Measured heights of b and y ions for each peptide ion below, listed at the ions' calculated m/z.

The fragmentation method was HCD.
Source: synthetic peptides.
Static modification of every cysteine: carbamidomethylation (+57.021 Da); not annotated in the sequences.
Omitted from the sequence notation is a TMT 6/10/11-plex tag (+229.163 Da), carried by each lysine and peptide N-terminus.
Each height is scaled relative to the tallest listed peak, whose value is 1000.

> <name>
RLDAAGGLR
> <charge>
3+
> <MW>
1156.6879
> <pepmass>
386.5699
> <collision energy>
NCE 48
Mass RelativeIntensity Annotation
175.1190 830 y1
193.6393 510 b1^2+
250.1813 40 b2^2+
288.2030 60 y2
307.6948 1000 b3^2+
343.2133 140 b4^2+
345.2245 70 y3
378.7319 110 b5^2+
386.2713 80 b1
402.2459 360 y4
407.2426 120 b6^2+
435.7534 20 b7^2+
473.2831 160 y5
499.3554 30 b2
544.3202 150 y6
614.3823 60 b3
659.3471 50 y7
685.4194 30 b4
772.4312 20 y8
813.4780 20 b6

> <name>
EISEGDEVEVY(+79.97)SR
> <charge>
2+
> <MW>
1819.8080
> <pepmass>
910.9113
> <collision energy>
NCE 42
Mass RelativeIntensity Annotation
175.1190 440 y1
262.1510 150 y2
359.2128 1000 b1
472.2969 290 b2
505.1806 120 y3
559.3289 190 b3
604.2491 270 y4
688.3715 140 b4
733.2916 30 y5
745.3929 70 b5
832.3600 140 y6
860.4199 410 b6
989.4625 390 b7
1076.4296 20 y8
1088.5309 80 b8
1133.4510 80 y9
1217.5735 120 b9
1316.6420 30 b10
1349.5256 50 y11
1462.6097 50 y12

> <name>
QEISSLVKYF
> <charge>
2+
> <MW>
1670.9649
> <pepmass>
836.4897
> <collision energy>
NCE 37
Mass RelativeIntensity Annotation
166.0863 40 y1
358.2288 570 b1
487.2714 1000 b2
600.3555 470 b3
672.4186 830 b8^2+
686.4075 620 y3
687.3875 530 b4
753.9503 260 b9^2+
774.4195 520 b5
785.4759 340 y4
887.5035 550 b6
898.5599 120 y5
985.5920 200 y6
986.5720 660 b7
1072.6240 330 y7
1185.7081 220 y8
1314.7506 150 y9

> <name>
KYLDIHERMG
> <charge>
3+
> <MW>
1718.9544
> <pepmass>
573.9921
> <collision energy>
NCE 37
Mass RelativeIntensity Annotation
207.0798 40 y2
294.2177 220 b1^2+
315.1448 60 y5^2+
363.1809 170 y3
375.7494 120 b2^2+
432.2914 110 b3^2+
489.8049 1000 b4^2+
492.2235 80 y4
546.3469 170 b5^2+
587.4281 60 b1
614.8763 110 b6^2+
629.2824 130 y5
679.3976 90 b7^2+
742.3665 390 y6
857.3934 100 y7
978.6024 60 b4
1133.5408 60 y9